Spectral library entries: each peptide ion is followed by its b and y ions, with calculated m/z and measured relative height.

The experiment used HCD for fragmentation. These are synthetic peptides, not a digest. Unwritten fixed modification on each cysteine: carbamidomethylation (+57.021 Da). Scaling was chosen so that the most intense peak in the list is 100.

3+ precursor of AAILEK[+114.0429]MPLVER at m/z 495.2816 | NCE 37
> 143.081,8 (b2)
> 175.119,21 (y1)
> 256.166,11 (b3)
> 304.162,8 (y2)
> 307.187,11 (y5^2+)
> 369.250,2 (b4)
> 403.230,22 (y3)
> 498.292,2 (b5)
> 516.314,19 (y4)
> 613.367,100 (y5)
> 740.430,2 (b6)
> 744.407,24 (y6)
> 986.545,10 (y7)
> 1115.588,8 (y8)
> 1228.672,3 (y9)

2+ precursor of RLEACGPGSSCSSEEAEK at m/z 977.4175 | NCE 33
> 147.113,85 (y1)
> 270.192,10 (b2)
> 276.155,63 (y2)
> 347.193,100 (y3)
> 399.235,50 (b3)
> 470.272,27 (b4)
> 476.235,60 (y4)
> 630.303,57 (b5)
> 687.324,56 (b6)
> 692.310,24 (y6)
> 739.804,30 (b14^2+)
> 779.342,25 (y7)
> 804.325,33 (b15^2+)
> 839.843,9 (b16^2+)
> 841.398,25 (b8)
> 904.365,25 (b17^2+)
> 928.431,54 (b9)
> 1015.463,40 (b10)
> 1175.493,43 (b11)
> 1262.525,23 (b12)
> 1324.532,14 (y13)
> 1349.557,26 (b13)
> 1478.600,40 (b14)
> 1607.642,38 (b15)
> 1807.722,10 (b17)

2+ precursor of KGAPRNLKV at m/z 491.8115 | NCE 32
> 118.086,10 (y1)
> 246.181,9 (y2)
> 257.161,7 (b3)
> 369.224,9 (b7^2+)
> 427.764,5 (y8^2+)
> 433.272,59 (b8^2+)
> 624.358,8 (b6)
> 726.462,41 (y6)
> 737.442,89 (b7)
> 797.499,12 (y7)
> 854.521,100 (y8)
> 865.537,8 (b8)

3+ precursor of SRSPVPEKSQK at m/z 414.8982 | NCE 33
> 147.113,48 (y1)
> 214.616,11 (b4^2+)
> 244.140,13 (b2)
> 275.171,8 (y2)
> 331.172,100 (b3)
> 358.701,25 (y6^2+)
> 362.203,29 (y3)
> 428.225,8 (b4)
> 490.298,25 (y4)
> 527.294,45 (b5)
> 619.341,19 (y5)
> 716.394,93 (y6)
> 753.389,5 (b7)